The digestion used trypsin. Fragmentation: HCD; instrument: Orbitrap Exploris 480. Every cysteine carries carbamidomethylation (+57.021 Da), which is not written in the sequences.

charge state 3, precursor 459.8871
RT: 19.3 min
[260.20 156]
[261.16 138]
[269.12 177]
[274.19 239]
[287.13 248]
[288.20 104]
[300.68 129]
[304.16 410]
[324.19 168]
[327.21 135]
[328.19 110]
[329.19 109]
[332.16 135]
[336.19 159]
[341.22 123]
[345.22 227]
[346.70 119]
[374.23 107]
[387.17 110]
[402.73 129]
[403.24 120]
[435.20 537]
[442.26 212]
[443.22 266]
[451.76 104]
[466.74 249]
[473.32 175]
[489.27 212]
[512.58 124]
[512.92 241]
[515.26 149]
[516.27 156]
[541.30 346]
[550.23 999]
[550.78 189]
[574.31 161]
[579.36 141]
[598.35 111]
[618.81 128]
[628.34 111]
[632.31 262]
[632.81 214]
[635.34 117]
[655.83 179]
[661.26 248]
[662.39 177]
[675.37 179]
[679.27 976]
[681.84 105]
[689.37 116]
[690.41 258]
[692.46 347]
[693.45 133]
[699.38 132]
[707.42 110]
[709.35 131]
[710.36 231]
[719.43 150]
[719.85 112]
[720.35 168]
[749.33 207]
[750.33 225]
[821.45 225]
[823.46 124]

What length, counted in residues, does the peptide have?
Peptide length = 11 residues.

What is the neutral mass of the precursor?
Neutral mass = 3 × (m/z − 1.00728) = 1376.639 Da.

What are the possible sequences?
LKAEWAEDMER (prob. 99%)

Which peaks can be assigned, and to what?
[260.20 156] [n/a]
[261.16 138] [n/a]
[269.12 177] [n/a]
[274.19 239] [n/a]
[287.13 248] [y2-NH3]
[288.20 104] [n/a]
[300.68 129] [n/a]
[304.16 410] [y2]
[324.19 168] [n/a]
[327.21 135] [n/a]
[328.19 110] [n/a]
[329.19 109] [n/a]
[332.16 135] [n/a]
[336.19 159] [n/a]
[341.22 123] [n/a]
[345.22 227] [n/a]
[346.70 119] [n/a]
[374.23 107] [n/a]
[387.17 110] [internal AEW]
[402.73 129] [n/a]
[403.24 120] [n/a]
[435.20 537] [y3]
[442.26 212] [b4]
[443.22 266] [n/a]
[451.76 104] [n/a]
[466.74 249] [n/a]
[473.32 175] [n/a]
[489.27 212] [n/a]
[512.58 124] [n/a]
[512.92 241] [n/a]
[515.26 149] [n/a]
[516.27 156] [n/a]
[541.30 346] [n/a]
[550.23 999] [y4]
[550.78 189] [n/a]
[574.31 161] [n/a]
[579.36 141] [n/a]
[598.35 111] [n/a]
[618.81 128] [n/a]
[628.34 111] [b5]
[632.31 262] [n/a]
[632.81 214] [n/a]
[635.34 117] [n/a]
[655.83 179] [n/a]
[661.26 248] [y5-H2O]
[662.39 177] [n/a]
[675.37 179] [n/a]
[679.27 976] [y5]
[681.84 105] [n/a]
[689.37 116] [n/a]
[690.41 258] [n/a]
[692.46 347] [n/a]
[693.45 133] [n/a]
[699.38 132] [b6]
[707.42 110] [n/a]
[709.35 131] [n/a]
[710.36 231] [n/a]
[719.43 150] [n/a]
[719.85 112] [n/a]
[720.35 168] [n/a]
[749.33 207] [n/a]
[750.33 225] [n/a]
[821.45 225] [n/a]
[823.46 124] [n/a]